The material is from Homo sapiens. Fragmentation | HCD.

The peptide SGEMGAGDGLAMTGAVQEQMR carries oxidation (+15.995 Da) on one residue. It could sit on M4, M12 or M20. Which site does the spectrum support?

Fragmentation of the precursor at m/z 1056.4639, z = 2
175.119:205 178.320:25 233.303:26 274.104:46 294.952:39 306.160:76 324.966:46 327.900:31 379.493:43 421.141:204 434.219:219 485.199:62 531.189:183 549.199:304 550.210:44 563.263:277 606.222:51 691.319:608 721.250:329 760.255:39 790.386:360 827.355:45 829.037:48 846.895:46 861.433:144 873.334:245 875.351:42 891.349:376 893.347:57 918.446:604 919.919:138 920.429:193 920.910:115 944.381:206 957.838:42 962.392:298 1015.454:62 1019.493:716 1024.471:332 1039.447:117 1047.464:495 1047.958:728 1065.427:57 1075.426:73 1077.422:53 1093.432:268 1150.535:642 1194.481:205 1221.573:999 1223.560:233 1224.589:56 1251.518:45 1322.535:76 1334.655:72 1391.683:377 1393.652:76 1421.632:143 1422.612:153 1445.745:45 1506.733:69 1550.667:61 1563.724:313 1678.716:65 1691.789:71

Ion(s) y(10) at 1150.535, y(11) at 1221.573 and y(13) at 1391.683: match for M4, no match for M12. Checked against y(9) at 1019.493, y(10) at 1150.535 and y(11) at 1221.573: M4 fits, no fit for M20. The modification is assigned to M4: SGEM(ox)GAGDGLAMTGAVQEQMR.

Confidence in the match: near certain
Ions assigned:
175.119	y(1) +R
306.160	y(2) +M
434.219	y(3) +Q
563.263	y(4) +E
691.319	y(5) +Q
790.386	y(6) +V
861.433	y(7) +A
918.446	y(8) +G
1019.493	y(9) +T
1150.535	y(10) +M
1221.573	y(11) +A
1334.655	y(12) +L
1391.683	y(13) +G
1506.733	y(14) +D
1563.724	y(15) +G
1691.789	y(17) +GA
919.919	y(18)++ +M(ox)
274.104	b(3) +SGE
421.141	b(4) +M(ox)
549.199	b(6) +GA
606.222	b(7) +G
721.250	b(8) +D
891.349	b(10) +GL
962.392	b(11) +A
1093.432	b(12) +M
1194.481	b(13) +T
1251.518	b(14) +G
1322.535	b(15) +A
1421.632	b(16) +V
1678.716	b(18) +QE
485.199	b(6)-CH4SO
531.189	b(6)-H2O
760.255	b(9)-H2O
827.355	b(10)-CH4SO
873.334	b(10)-H2O
944.381	b(11)-H2O
1075.426	b(12)-H2O
1024.471	precursor-CH4SO++
1047.464	precursor-H2O++
1047.958	precursor-NH3++
920.429	y(18)++ isotope